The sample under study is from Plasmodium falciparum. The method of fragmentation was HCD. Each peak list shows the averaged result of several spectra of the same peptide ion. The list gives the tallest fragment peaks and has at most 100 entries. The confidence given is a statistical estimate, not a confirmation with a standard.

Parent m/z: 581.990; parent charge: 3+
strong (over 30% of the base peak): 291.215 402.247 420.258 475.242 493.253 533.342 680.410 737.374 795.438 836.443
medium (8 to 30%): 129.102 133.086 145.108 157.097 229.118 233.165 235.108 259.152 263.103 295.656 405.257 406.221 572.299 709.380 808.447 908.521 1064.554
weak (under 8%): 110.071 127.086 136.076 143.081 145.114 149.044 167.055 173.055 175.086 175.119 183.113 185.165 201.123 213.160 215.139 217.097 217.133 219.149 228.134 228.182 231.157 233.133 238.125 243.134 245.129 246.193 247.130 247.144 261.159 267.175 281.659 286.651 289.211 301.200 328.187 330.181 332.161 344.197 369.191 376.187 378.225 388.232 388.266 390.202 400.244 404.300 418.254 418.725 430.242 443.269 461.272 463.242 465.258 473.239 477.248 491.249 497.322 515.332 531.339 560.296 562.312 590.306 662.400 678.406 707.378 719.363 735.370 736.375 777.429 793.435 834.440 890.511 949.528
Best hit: (itraq4)-NFSPFVLDFLEK(itraq4) (0.99)
Calculated mass: 1742.9487 Da
Bonds covered: 11 of 11
Stretches of unproven order: none
Explained peaks: 145.108 [cleaved tag], 185.165 [internal VL-CO], 201.123 [internal LD-CO], 213.160 [internal VL], 215.139 [internal LE-CO], 217.097 [internal FS-H2O], 217.133 [internal PF-CO], 219.149 [internal FV-CO], 229.118 [internal LD], 231.157 [a1], 233.165 [internal FL-CO], 235.108 [internal FS], 243.134 [internal LE], 245.129 [internal PF], 247.144 [internal FV], 259.152 [b1], 261.159 [internal FL], 263.103 [internal DF], 267.175 [y3²⁺], 291.215 [y1], 328.187 [internal VLD], 332.161 [internal FSP], 344.197 [internal PFV], 376.187 [internal LDF], 378.225 [a2], 390.202 [internal FLE], 402.247 [y2-H2O], 406.221 [b2], 420.258 [y2], 465.258 [a3], 475.242 [b3-H2O], 493.253 [b3], 515.332 [y3-H2O], 533.342 [y3], 562.312 [a4], 572.299 [b4-H2O], 590.306 [b4], 662.400 [y4-H2O], 680.410 [y4], 709.380 [a5], 719.363 [b5-H2O], 737.374 [b5], 777.429 [y5-H2O], 795.438 [y5], 808.447 [a6], 836.443 [b6], 890.511 [y6-H2O], 908.521 [y6], 949.528 [b7], 1064.554 [b8]